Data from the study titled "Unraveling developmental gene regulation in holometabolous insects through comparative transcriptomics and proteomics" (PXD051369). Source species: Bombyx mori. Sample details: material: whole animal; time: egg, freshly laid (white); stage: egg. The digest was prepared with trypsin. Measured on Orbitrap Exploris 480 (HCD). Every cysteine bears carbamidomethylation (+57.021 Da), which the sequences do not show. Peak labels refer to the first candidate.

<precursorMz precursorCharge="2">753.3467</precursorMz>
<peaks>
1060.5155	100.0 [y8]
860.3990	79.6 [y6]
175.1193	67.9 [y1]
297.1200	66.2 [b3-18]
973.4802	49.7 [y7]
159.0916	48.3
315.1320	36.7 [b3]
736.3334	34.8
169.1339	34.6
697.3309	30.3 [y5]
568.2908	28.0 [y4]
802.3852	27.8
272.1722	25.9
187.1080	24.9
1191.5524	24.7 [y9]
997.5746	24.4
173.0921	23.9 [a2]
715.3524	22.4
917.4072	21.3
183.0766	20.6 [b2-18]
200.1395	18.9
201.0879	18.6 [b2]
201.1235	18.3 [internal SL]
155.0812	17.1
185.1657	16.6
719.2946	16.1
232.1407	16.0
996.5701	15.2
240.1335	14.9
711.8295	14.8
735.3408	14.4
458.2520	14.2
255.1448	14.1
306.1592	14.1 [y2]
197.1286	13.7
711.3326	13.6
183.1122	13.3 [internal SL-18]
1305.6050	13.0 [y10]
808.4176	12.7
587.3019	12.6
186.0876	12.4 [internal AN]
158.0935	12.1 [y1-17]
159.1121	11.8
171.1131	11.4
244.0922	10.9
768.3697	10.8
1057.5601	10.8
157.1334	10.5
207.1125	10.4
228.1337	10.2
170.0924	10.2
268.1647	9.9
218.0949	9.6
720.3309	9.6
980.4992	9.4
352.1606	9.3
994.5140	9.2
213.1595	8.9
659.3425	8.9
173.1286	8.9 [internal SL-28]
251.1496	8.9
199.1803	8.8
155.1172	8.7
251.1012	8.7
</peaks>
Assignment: EANMSLYEYVMR [0.90]
Molecular formula: C65H100N16O21S2; Mass error: +6.5 ppm; Share of listed intensity explained: 48%; Bonds covered: 9 of 11; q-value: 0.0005; Protein match: Proton-coupled zinc antiporter SLC30A9, mitochondrial (A0A8R2AMZ3); Residues: 381-392; Organism: Bombyx mori; Order taken from the database: E1-A2, Y9-V10